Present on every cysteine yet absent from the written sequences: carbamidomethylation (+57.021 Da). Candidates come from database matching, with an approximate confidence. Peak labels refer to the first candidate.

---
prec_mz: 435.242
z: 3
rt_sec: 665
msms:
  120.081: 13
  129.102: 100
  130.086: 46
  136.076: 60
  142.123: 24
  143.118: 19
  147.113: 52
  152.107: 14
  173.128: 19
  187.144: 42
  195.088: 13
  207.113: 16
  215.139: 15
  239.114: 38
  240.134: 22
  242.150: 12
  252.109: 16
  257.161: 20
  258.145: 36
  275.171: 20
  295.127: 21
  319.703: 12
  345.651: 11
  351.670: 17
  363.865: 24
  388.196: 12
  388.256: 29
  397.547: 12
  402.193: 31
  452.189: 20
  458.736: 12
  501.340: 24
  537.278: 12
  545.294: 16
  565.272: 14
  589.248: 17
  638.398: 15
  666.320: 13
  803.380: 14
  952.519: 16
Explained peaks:
ion	m/z
y(1) +K	147.113
y(2) +Q	275.171
y(3) +L	388.256
y(4) +L	501.340
y(5) +H	638.398
y(5)(2+)	319.703
y(8) +NAE	952.519
y(9)(2+) +H	545.294
y(9)(3+)	363.865
y(10)(3+) +T	397.547
b(2) +LT	215.139
b(5) +HNA	537.278
b(6) +E	666.320
b(7) +H	803.380
b(7)(2+)	402.193
b(8)(2+) +L	458.736
y(1)-H2O	129.102
y(1)-NH3	130.086
y(2)-H2O	257.161
y(2)-NH3	258.145
a(2)	187.144
internal TH	239.114
internal LQ	242.150
internal HN	252.109
internal HNAE	452.189
Sequence: LTHNAEHLLQK, probability 0.99
Modified residues: none; Formula: C57H94N18O17; Calculated mass: 1302.7044 Da; Cleavages seen: 9 of 10; Order not fixed by the main ion series: N4-A5

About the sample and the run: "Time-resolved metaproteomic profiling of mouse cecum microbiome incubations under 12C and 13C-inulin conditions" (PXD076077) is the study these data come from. Protein digestion was performed with trypsin. The measurements used Orbitrap Fusion as the mass spectrometer and HCD for fragmentation.